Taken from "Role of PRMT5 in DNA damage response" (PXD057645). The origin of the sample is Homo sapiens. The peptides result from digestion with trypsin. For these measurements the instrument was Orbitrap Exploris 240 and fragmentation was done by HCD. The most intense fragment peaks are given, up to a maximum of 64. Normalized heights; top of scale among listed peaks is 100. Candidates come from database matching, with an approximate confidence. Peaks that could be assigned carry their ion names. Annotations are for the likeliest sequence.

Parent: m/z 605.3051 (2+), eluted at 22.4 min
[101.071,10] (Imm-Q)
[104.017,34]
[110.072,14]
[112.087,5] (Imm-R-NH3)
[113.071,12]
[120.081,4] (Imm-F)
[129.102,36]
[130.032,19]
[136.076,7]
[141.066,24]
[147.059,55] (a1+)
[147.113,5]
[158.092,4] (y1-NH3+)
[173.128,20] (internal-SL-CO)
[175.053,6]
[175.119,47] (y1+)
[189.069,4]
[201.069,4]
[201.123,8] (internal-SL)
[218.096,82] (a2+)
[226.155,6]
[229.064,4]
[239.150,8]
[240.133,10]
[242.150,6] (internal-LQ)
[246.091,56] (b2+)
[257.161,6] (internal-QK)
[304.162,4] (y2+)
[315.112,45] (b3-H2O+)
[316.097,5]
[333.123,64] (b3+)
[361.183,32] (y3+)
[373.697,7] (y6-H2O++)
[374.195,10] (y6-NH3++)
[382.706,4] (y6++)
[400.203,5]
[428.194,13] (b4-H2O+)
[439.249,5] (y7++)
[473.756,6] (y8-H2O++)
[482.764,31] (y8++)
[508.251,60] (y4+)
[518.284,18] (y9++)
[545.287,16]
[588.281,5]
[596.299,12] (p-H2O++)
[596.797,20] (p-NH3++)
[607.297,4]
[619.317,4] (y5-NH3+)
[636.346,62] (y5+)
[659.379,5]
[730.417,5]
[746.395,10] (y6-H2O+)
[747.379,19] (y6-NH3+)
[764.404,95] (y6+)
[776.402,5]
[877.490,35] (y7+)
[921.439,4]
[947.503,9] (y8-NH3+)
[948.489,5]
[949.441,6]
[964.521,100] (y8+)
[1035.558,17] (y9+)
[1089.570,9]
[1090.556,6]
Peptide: C[+71.0371]ASLQKFGER
ID confidence: tentative
Other possibilities: C[+71.0371]ASIQKFGER (tentative)
The sequence fits with Ile and with Leu.
Neutral mass: 1208.596 Da